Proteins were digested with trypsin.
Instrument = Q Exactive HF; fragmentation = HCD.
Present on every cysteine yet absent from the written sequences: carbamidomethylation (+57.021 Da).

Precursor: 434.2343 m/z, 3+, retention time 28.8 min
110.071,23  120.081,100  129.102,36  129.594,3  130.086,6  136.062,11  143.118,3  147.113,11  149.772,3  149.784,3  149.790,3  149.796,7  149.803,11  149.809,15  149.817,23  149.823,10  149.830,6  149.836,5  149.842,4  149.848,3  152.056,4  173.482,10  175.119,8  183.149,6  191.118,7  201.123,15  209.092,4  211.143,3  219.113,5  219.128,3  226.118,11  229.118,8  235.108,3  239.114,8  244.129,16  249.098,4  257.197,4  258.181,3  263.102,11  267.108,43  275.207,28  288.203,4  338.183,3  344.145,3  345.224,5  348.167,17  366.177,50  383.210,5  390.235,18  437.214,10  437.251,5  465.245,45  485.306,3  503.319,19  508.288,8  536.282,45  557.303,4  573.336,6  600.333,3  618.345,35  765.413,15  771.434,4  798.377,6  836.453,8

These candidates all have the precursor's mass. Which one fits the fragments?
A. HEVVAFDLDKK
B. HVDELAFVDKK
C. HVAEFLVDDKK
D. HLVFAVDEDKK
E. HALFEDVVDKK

HEVVAFDLDKK, listed as A. In terms of matched b and y ions, the counts are 13 for A, 3 for B, 5 for C, 3 for D and 3 for E.

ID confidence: very strong, 99%
Peaks accounted for:
110.071 → imm(H)
120.081 → imm(F)
129.102 → y1-H2O
129.594 → y2-NH3(2+)
130.086 → y1-NH3
147.113 → y1
191.118 → internal AF-CO
201.123 → internal EV-CO
219.113 → internal AF
229.118 → internal EV
235.108 → internal FD-CO
239.114 → a2
244.129 → internal DK
249.098 → b2-H2O
257.197 → y2-H2O
258.181 → y2-NH3
263.102 → internal FD
267.108 → b2
275.207 → y2
338.183 → a3
344.145 → internal DLD
348.167 → b3-H2O
366.177 → b3
383.210 → y6(2+)
390.235 → y3
437.251 → a4
465.245 → b4
485.306 → y4-H2O
503.319 → y4
508.288 → a5
536.282 → b5
600.333 → y5-H2O
618.345 → y5
765.413 → y6
798.377 → b7
836.453 → y7